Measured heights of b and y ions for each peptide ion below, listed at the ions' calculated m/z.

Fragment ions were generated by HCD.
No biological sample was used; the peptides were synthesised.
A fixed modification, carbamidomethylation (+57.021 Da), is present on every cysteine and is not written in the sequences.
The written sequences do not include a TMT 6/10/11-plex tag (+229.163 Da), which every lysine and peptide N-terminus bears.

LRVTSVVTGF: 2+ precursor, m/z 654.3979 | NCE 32
	[166.086,39] "y1+"
	[223.108,39] "y2+"
	[324.155,26] "y3+"
	[343.254,1] "b1+"
	[393.755,10] "b5++"
	[423.224,3] "y4+"
	[443.290,47] "b6++"
	[492.824,100] "b7++"
	[499.355,3] "b2+"
	[543.348,91] "b8++"
	[571.858,60] "b9++"
	[598.424,1] "b3+"
	[699.471,1] "b4+"
	[786.503,5] "b5+"
	[885.572,30] "b6+"
	[965.541,1] "y9+"
	[984.640,41] "b7+"
	[1085.688,11] "b8+"
	[1142.709,7] "b9+"

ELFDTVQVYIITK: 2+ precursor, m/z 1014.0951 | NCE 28
	[359.213,35] "b1+"
	[376.276,43] "y1+"
	[472.297,32] "b2+"
	[477.323,66] "y2+"
	[590.407,55] "y3+"
	[619.365,31] "b3+"
	[703.492,34] "y4+"
	[734.392,100] "b4+"
	[835.440,21] "b5+"
	[866.555,60] "y5+"
	[934.508,46] "b6+"
	[965.623,22] "y6+"
	[1062.567,29] "b7+"
	[1093.682,36] "y7+"
	[1161.635,40] "b8+"
	[1192.750,8] "y8+"
	[1293.798,43] "y9+"
	[1324.699,15] "b9+"
	[1408.825,9] "y10+"
	[1437.783,8] "b10+"
	[1550.867,7] "b11+"
	[1555.893,13] "y11+"

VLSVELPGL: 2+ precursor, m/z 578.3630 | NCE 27
	[189.123,1] "y2+"
	[286.176,100] "y3+"
	[329.239,1] "b1+"
	[399.260,6] "y4+"
	[442.323,1] "b2+"
	[529.355,2] "b3+"
	[628.423,4] "b4+"
	[757.466,32] "b5+"
	[870.550,72] "b6+"
	[1024.624,1] "b8+"

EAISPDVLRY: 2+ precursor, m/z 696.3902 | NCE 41
	[182.081,2] "y1+"
	[338.182,7] "y2+"
	[359.213,46] "b1+"
	[430.250,57] "b2+"
	[451.266,5] "y3+"
	[543.334,45] "b3+"
	[550.335,61] "y4+"
	[605.853,3] "b9++"
	[630.366,52] "b4+"
	[665.362,2] "y5+"
	[727.419,1] "b5+"
	[762.414,10] "y6+"
	[842.446,100] "b6+"
	[849.446,10] "y7+"
	[941.514,16] "b7+"
	[962.531,5] "y8+"
	[1033.568,18] "y9+"
	[1054.598,6] "b8+"

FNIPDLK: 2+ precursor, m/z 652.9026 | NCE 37
	[351.223,1] "y4++"
	[376.276,21] "y1+"
	[377.239,23] "b1+"
	[489.360,70] "y2+"
	[491.282,81] "b2+"
	[604.366,49] "b3+"
	[701.440,100] "y4+"
	[814.524,9] "y5+"
	[816.445,33] "b5+"
	[928.567,11] "y6+"

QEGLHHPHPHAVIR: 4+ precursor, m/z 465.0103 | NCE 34
	[175.119,25] "y1+"
	[288.203,5] "y2+"
	[298.187,68] "y5++"
	[346.714,100] "y6++"
	[358.229,11] "b1+"
	[387.271,21] "y3+"
	[389.207,6] "b8+++"
	[397.722,19] "b5++"
	[400.888,12] "y10+++"
	[415.243,11] "y7++"
	[457.590,4] "y12+++"
	[458.309,93] "y4+"
	[463.770,27] "y8++"
	[466.251,38] "b6++"
	[467.244,12] "b10+++"
	[487.271,15] "b2+"
	[490.923,7] "b11+++"
	[514.777,11] "b7++"
	[523.946,2] "b12+++"
	[532.299,14] "y9++"
	[544.293,35] "b3+"
	[583.307,57] "b8++"
	[595.367,33] "y5+"
	[600.828,4] "y10++"
	[657.377,48] "b4+"
	[692.420,67] "y6+"
	[794.436,51] "b5+"
	[829.479,7] "y7+"
	[926.532,7] "y8+"
	[931.495,16] "b6+"

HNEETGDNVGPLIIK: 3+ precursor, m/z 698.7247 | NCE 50
	[184.118,7] "b1++"
	[241.140,33] "b2++"
	[305.661,38] "b3++"
	[367.229,84] "b1+"
	[370.182,16] "b4++"
	[376.276,100] "y1+"
	[420.706,4] "b5++"
	[449.217,2] "b6++"
	[481.272,51] "b2+"
	[489.360,89] "y2+"
	[506.730,4] "b7++"
	[563.752,1] "b8++"
	[602.444,28] "y3+"
	[610.315,43] "b3+"
	[715.528,7] "y4+"
	[739.357,27] "b4+"
	[812.581,3] "y5+"
	[840.405,5] "b5+"
	[869.602,1] "y6+"
	[897.426,3] "b6+"
	[1012.453,14] "b7+"
	[1126.496,6] "b8+"

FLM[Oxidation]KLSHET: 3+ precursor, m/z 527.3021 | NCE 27
	[120.066,4] "y1+"
	[249.108,8] "y2+"
	[386.167,19] "y3+"
	[473.199,10] "y4+"
	[490.323,6] "b2+"
	[497.812,21] "b4++"
	[554.354,58] "b5++"
	[597.870,100] "b6++"
	[666.399,85] "b7++"
	[730.920,4] "b8++"

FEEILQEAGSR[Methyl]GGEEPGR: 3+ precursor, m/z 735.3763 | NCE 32
	[175.119,22] "y1+"
	[329.193,98] "y3+"
	[377.239,7] "b1+"
	[458.236,18] "y4+"
	[506.281,8] "b2+"
	[508.249,3] "y10++"
	[543.768,44] "y11++"
	[635.324,15] "b3+"
	[644.300,5] "y6+"
	[672.319,4] "y13++"
	[701.321,20] "y7+"
	[728.861,6] "y14++"
	[748.408,25] "b4+"
	[752.404,8] "b11++"
	[785.403,11] "y15++"
	[849.924,16] "y16++"
	[861.492,16] "b5+"
	[873.947,30] "b14++"
	[914.445,11] "y17++"
	[938.468,100] "b15++"
	[989.551,8] "b6+"
	[1015.492,20] "y10+"
	[1118.593,10] "b7+"

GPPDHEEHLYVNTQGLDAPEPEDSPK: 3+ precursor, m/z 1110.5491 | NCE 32
	[287.192,9] "b1+"
	[376.276,19] "y1+"
	[384.244,3] "b2+"
	[451.245,25] "y6++"
	[473.328,60] "y2+"
	[496.238,12] "b7++"
	[560.361,95] "y3+"
	[564.293,13] "y8++"
	[564.767,91] "b8++"
	[596.324,53] "b4+"
	[599.811,7] "y9++"
	[621.309,85] "b9++"
	[675.387,17] "y4+"
	[702.841,83] "b10++"
	[733.383,9] "b5+"
	[752.375,55] "b11++"
	[804.430,4] "y5+"
	[809.397,35] "b12++"
	[859.920,17] "b13++"
	[862.426,15] "b6+"
	[901.483,99] "y6+"
	[923.950,29] "b14++"
	[952.460,38] "b15++"
	[963.486,5] "y16++"
	[991.468,23] "b7+"
	[1009.003,15] "b16++"
	[1030.525,10] "y7+"
	[1066.516,75] "b17++"
	[1101.560,4] "y18++"
	[1102.035,41] "b18++"
	[1127.578,100] "y8+"
	[1198.615,34] "y9+"
	[1215.082,9] "b20++"
	[1241.611,14] "b9+"
	[1313.642,20] "y10+"
	[1404.675,7] "b10+"
	[1483.748,10] "y12+"
	[1503.743,6] "b11+"

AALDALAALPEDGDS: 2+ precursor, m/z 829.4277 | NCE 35
	[221.077,5] "y2+"
	[301.207,7] "b1+"
	[372.244,12] "b2+"
	[393.125,7] "y4+"
	[485.328,13] "b3+"
	[522.168,4] "y5+"
	[600.355,54] "b4+"
	[619.221,95] "y6+"
	[671.393,85] "b5+"
	[732.305,9] "y7+"
	[784.477,63] "b6+"
	[855.514,87] "b7+"
	[926.551,100] "b8+"
	[1039.635,19] "b9+"

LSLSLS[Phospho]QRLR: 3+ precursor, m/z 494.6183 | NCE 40
	[175.119,63] "y1+"
	[222.656,3] "y3++"
	[286.685,20] "y4++"
	[288.203,21] "y2+"
	[343.254,32] "b1+"
	[430.286,100] "b2+"
	[543.370,82] "b3+"
	[572.363,63] "y4+"
	[630.402,56] "b4+"
	[654.368,3] "b9++"

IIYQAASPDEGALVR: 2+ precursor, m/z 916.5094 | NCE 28
	[175.119,27] "y1+"
	[274.187,4] "y2+"
	[343.254,85] "b1+"
	[456.338,76] "b2+"
	[515.330,32] "y5+"
	[619.402,48] "b3+"
	[644.373,100] "y6+"
	[747.460,48] "b4+"
	[818.497,39] "b5+"
	[856.452,41] "y8+"
	[889.534,47] "b6+"
	[943.484,41] "y9+"
	[976.567,52] "b7+"
	[1014.521,35] "y10+"
	[1085.559,39] "y11+"
	[1188.646,50] "b9+"
	[1213.617,27] "y12+"
	[1317.689,15] "b10+"
	[1376.680,56] "y13+"
	[1489.765,54] "y14+"
	[1558.831,6] "b13+"
	[1657.900,7] "b14+"

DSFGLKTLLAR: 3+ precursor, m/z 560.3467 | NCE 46
	[175.119,100] "y1+"
	[246.156,13] "y2+"
	[345.197,46] "b1+"
	[359.240,11] "y3+"
	[432.229,28] "b2+"
	[472.324,10] "y4+"
	[550.871,5] "y8++"
	[553.834,48] "b6++"
	[573.372,16] "y5+"
	[579.298,15] "b3+"
	[604.358,41] "b7++"
	[624.406,6] "y9++"
	[636.319,63] "b4+"
	[660.900,13] "b8++"
	[667.922,19] "y10++"
	[717.442,4] "b9++"
	[749.403,25] "b5+"
	[752.961,6] "b10++"
	[930.630,3] "y6+"
	[1100.735,6] "y8+"